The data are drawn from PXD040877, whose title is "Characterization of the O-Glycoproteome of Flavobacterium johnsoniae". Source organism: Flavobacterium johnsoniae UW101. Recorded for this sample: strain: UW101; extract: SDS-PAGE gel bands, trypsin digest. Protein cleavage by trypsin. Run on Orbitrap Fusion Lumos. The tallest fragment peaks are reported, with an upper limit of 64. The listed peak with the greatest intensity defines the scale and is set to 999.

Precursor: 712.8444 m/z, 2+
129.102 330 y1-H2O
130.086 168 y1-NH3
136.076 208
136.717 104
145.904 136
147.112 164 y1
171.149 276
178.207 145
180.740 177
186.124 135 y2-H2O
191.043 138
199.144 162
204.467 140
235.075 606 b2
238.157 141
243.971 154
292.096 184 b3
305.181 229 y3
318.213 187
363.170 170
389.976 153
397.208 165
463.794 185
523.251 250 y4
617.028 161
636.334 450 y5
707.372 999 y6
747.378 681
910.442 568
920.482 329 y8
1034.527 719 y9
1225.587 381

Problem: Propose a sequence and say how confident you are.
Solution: M[+15.9949]SGVNNVALW[+31.9898]TGK (90%)

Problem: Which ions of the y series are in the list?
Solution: y1, y3, y4, y5, y6, y8 and y9.

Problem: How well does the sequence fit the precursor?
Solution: We calculate m/z 712.8456, so the error is -1.6 ppm.

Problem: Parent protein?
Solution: Aconitase (Fjoh_1951, A5FII7), residues 245 to 257.

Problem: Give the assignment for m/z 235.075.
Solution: m/z 235.075: b2, the first 2 residues (MS), charge 1+.